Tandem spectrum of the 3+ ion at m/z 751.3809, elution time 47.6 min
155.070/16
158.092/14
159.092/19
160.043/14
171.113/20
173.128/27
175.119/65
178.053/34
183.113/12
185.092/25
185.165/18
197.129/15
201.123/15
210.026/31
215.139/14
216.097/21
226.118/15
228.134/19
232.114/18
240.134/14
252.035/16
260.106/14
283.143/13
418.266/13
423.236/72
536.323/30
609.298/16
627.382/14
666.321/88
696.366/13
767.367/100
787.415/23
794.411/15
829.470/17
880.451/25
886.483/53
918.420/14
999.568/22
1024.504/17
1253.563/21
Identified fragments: y1+ +R (175.119) | y3+ +TF (423.236) | y5+ +AD (609.298) | y6+ +G (666.321) | y7+ +T (767.367) | y8+ +L (880.451) | y10+ +GS (1024.504) | y13+ +GGD (1253.563) | b6+ (627.382) | b7+ +C(cam) (787.415) | b8+ +V (886.483) | b9+ +I (999.568) | y1-NH3+ (158.092) | internal GI (171.113) | internal SL-CO (173.128) | internal SL-H2O (183.113) | internal IT-H2O (197.129) | internal SL (201.123) | internal IT (215.139) | internal TN (216.097) | internal NL (228.134) | internal C(cam)V-CO (232.114) | internal C(cam)V (260.106)
Candidate: KGITNLC(cam)VIGGDGSLTGADTFR - 0.99
Molecular formula: C95H158N28O33S | Theoretical neutral mass: 2251.1267 Da | Precursor mass error: -2.6 ppm | Share of listed intensity explained: 69% | Backbone bonds with an ion: 11 of 21 | Observed mass: 2251.121 Da | Order not fixed by the main ion series: K1-L6, G10-D12, G13-S14, A18-D19, T20-F21

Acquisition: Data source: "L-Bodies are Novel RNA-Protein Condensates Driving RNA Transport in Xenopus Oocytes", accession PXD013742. Sample from Xenopus laevis. The study isolates L-bodies, RNA-protein condensates involved in RNA localization in Xenopus oocytes, and characterizes their proteome. Cross-linked stage II oocyte lysate was separated by size-exclusion chromatography, and void-volume fraction pools were immunoprecipitated with antibodies against an hnRNP protein or Staufen, or with control IgG, for LC-MS/MS. Conditions of this sample: material: oocyte lysate, cross-linked, size-exclusion void-volume fractions; time: stage II oocyte. The enzyme used for digestion was trypsin. Which instrument? Q Exactive.